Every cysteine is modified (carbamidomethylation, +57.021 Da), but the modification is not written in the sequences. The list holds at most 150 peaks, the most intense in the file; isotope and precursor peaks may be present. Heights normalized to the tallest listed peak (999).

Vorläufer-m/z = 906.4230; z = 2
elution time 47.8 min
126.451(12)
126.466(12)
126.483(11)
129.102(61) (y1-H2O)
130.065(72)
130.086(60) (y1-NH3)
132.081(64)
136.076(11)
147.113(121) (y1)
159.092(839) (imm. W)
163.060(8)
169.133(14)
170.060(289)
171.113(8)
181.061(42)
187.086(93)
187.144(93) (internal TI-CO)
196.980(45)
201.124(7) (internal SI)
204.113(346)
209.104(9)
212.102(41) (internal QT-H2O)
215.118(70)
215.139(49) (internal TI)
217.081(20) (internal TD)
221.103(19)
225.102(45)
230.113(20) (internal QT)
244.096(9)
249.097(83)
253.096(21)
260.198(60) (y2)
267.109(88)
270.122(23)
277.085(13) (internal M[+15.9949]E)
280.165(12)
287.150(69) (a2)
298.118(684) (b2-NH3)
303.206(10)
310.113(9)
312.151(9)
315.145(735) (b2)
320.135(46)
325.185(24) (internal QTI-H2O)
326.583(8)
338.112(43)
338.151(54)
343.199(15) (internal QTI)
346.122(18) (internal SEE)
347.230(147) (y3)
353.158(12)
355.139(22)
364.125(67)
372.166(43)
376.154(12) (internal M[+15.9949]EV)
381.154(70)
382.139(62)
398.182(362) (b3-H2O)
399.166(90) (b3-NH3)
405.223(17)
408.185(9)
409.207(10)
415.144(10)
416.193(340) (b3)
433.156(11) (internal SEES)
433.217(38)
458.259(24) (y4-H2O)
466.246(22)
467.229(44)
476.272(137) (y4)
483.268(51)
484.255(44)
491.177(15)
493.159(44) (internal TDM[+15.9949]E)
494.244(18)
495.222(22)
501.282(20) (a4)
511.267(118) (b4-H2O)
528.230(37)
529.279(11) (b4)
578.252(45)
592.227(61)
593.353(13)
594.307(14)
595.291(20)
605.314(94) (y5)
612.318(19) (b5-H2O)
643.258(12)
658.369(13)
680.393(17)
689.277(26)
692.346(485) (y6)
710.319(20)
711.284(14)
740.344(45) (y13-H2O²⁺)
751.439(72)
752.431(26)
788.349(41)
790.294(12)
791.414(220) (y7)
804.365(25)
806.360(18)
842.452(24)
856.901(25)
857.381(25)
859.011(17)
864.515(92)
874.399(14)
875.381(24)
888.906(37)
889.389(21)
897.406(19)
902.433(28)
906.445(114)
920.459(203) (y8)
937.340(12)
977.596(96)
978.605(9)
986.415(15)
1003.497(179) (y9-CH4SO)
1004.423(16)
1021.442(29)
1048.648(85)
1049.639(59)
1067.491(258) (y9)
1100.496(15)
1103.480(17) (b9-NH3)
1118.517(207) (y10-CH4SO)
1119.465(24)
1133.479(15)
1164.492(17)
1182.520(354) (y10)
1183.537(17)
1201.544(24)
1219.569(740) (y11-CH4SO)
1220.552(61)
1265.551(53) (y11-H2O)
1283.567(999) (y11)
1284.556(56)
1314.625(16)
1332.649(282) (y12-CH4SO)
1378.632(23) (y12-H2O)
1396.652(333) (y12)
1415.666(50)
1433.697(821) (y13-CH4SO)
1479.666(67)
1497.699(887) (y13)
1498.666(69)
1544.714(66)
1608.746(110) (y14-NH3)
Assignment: WQTITDM[+15.9949]EVSEESIK (99%)
Modifications: oxidation on M7
Calculated mass: 1810.8295 Da
Precursor mass error: +1.1 ppm
Intensity explained: 73%
Backbone bonds with an ion: 13 of 14
Protein's organism: Sordaria macrospora
Precursor neutral mass: 1810.831 Da
Order taken from the database: W1-Q2

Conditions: The origin of the sample is Sordaria macrospora. Sample conditions: strain: R19027 (wild type); genotype: wild type; genome: PRJNA391581; material: mycelium; time: 7 days; medium: BMM liquid medium; method: trypsin digestion, pH 8. The protease here was trypsin.